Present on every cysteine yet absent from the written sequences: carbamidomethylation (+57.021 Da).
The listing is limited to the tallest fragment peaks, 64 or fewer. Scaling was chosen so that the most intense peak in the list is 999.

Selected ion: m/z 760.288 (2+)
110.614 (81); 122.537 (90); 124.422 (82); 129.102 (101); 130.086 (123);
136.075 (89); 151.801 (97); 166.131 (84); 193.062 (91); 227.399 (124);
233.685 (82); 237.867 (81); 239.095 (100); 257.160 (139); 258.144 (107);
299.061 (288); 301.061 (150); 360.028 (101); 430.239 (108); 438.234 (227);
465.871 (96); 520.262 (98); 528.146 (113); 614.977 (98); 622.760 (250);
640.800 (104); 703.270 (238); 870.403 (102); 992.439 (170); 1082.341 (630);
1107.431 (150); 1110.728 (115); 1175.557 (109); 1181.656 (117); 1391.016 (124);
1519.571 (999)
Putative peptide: DCHDCDHAAYQK
How sure: 0.90
Runners-up: none close
Modified residues: only the fixed ones
Monoisotopic mass: 1518.5616 Da
Intensity explained: 53%
Cleavages seen: 4 of 11
Source protein: Tetratricopeptide repeat protein (SAMN05444388_109159, A0A1M5S7X6)
Position in protein: 609-620
Neutral mass: 1518.561 Da
Order not shown by the fragments: D1-C2, C5-A9, Y10-K12
Peak assignments: 438.234 = y3, 992.439 = y8, 1107.431 = y9, 622.760 = y10(2+), 528.146 = b4, 1082.341 = b9, 129.102 = y1-H2O, 130.086 = y1-NH3, 257.160 = y2-H2O, 258.144 = y2-NH3, 1519.571 = parent, 136.075 = immonium Y

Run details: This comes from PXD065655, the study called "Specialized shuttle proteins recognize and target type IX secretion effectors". The sample was taken from Flavobacterium johnsoniae. Digestion protease: trypsin. The peptides were measured on Q Exactive Plus. Processing: isotope clusters collapsed and converted to charge 1; other peaks left as measured.